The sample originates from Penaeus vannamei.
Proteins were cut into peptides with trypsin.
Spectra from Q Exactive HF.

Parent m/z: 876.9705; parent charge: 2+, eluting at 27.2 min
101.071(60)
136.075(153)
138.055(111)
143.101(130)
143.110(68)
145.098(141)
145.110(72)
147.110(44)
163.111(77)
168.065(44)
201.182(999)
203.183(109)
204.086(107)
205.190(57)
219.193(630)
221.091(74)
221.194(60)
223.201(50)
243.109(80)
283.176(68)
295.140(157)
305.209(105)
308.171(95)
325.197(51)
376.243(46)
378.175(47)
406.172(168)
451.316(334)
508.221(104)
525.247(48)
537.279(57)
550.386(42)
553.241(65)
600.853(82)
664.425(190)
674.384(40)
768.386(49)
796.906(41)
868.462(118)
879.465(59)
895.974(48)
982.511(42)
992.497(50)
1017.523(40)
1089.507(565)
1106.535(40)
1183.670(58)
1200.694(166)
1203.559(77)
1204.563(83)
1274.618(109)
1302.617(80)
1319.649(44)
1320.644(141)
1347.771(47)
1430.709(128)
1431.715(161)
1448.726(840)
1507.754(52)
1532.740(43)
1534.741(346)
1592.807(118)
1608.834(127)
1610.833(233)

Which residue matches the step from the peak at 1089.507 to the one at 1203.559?
A gap of 114.052 fits asparagine (N), residue mass 114.043.

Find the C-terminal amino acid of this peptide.
K, that is, lysine.

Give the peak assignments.
1089.507 b10, 451.316 y1, 664.425 y3, 406.172 b4, 1200.694 y8, 136.075 Y immonium, 868.462 precursor-NH3++, 1274.618 a12, 1204.563 b11 13C, 600.853 y8++, 243.109 int(GGQ), 1302.617 b12, 1203.559 b11, 221.091 b2, 553.241 b5, 101.071 Q immonium, 1183.670 y8-NH3, 537.279 int(PARPD), 325.197 int(PAR), 525.247 a5, 378.175 a4, 1347.771 y9, 550.386 y2, 674.384 y9++

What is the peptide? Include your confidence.
YGGQFPARPDNVK[iTRAQ8plex], 0.99

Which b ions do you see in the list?
b2, b4, b5, b10, b11 and b12.